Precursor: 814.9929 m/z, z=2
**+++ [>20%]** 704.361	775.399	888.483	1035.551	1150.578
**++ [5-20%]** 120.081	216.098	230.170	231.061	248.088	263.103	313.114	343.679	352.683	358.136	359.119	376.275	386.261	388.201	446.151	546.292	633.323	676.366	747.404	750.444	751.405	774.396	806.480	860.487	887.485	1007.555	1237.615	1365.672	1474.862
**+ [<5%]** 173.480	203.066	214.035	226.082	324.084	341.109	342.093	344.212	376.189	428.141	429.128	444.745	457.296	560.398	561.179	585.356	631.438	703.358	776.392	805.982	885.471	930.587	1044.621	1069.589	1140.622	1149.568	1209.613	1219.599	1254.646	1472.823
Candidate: (+229.16)-NLQNGELAAIK(+229.16)
Estimated probability: 0.90
Elemental formula: C66[13C]8H127N17[15N]2O21
Error: +3.0 ppm
Backbone bonds with an ion: 9 of 10
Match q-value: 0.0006
Protein match: Protein kinase domain-containing protein (CHLRE_11g481000v5, A0A2K3D8P8)
Ions assigned: whole tag 230.170; parent-NH3++ 806.480; y1 376.275; b9 1140.622; b1 344.212; b6 885.471; y8 1044.621; parent-H2O++ 805.982; b3 585.356; b2 457.296; b8 1069.589; y7 930.587; y4 631.438; y3 560.398

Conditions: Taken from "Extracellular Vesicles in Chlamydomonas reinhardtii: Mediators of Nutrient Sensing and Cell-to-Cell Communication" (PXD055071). Source species: Chlamydomonas reinhardtii. Cells grown in TAP or nitrogen-free TAP under continuous light at 25 °C; extracellular vesicles isolated from culture medium and proteins analysed by LC-MS/MS on an Orbitrap Fusion. The sample: material: extracellular vesicles from culture medium. The proteins underwent trypsin digestion. Spectra were recorded on Orbitrap Fusion using HCD fragmentation.